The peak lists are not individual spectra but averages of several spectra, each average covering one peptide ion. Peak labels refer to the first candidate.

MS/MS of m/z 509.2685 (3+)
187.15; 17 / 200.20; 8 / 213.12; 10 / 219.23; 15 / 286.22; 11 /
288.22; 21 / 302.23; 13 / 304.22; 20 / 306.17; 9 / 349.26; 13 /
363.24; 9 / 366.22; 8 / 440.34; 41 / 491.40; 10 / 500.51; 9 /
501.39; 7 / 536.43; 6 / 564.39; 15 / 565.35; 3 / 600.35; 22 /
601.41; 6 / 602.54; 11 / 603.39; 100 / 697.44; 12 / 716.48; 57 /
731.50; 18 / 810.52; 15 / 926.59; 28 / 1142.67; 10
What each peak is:
- y(3)+ +HQR, 440.34
- y(4)+ +Y, 603.39
- y(4)++, 302.23
- y(5)+ +I, 716.48
- y(7)+ +PI, 926.59
- y(9)+ +SE, 1142.67
- b(5)+, 600.35
- b(6)+ +P, 697.44
- b(6)++, 349.26
- b(7)+ +I, 810.52
- y(2)-NH3+, 286.22
- b(3)-H2O+, 366.22
- a(2)+, 219.23
- b(5)+ isotope, 601.41
Peptide candidates:
1. VFHSEPIIYHQR 99%
Modified residues: none
Theoretical neutral mass: 1524.7837 Da
Matched intensity: 67%
Backbone bonds with an ion: 6 of 11
Order not shown by the fragments: V1-H3, S4-E5, H10-R12

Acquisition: Sample origin: Zea mays. Acquired with HCD fragmentation. The fragment scans are low resolution (about ±0.5 m/z).